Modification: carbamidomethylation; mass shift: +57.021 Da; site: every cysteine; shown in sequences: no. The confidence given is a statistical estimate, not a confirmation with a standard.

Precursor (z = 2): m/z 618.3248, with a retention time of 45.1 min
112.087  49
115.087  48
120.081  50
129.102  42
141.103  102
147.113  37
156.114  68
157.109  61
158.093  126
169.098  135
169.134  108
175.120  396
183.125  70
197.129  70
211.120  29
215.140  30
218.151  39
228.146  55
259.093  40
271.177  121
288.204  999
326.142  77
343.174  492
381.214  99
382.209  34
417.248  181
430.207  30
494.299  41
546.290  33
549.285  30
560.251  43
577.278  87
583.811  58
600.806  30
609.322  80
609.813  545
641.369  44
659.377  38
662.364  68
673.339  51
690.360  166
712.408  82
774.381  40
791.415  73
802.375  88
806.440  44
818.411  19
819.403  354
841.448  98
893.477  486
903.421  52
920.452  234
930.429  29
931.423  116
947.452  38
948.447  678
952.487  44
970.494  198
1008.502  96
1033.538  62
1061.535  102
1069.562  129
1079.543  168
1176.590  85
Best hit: RAN[Deamidated]SFLEELR
Match probability: 99%
Calculated monoisotopic mass: 1234.6306 Da | Backbone bonds with an ion: 9 of 9 | Neutral mass: 1234.635 Da | Order not fixed by the main ion series: none
Matched peaks: imm R-NH3 112.087 | imm F 120.081 | y1-H2O 157.109 | y1-NH3 158.093 | y1 175.120 | b2-NH3 211.120 | b2 228.146 | internal EE 259.093 | y2-NH3 271.177 | y2 288.204 | b3 343.174 | y3 417.248 | b4 430.207 | y4 546.290 | a5 549.285 | b5-NH3 560.251 | b5 577.278 | prec-H2O^2 609.322 | prec-NH3^2 609.813 | y5-H2O 641.369 | y5 659.377 | a6 662.364 | b6-NH3 673.339 | b6 690.360 | b7-NH3 802.375 | y6 806.440 | b7 819.403 | y7 893.477 | a8 920.452 | b8-H2O 930.429 | b8-NH3 931.423 | b8 948.447 | y8 1008.502 | a9 1033.538 | b9 1061.535 | y9 1079.543

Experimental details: Biological source: Homo sapiens. Cleaved with trypsin. MS/MS fragmentation: HCD.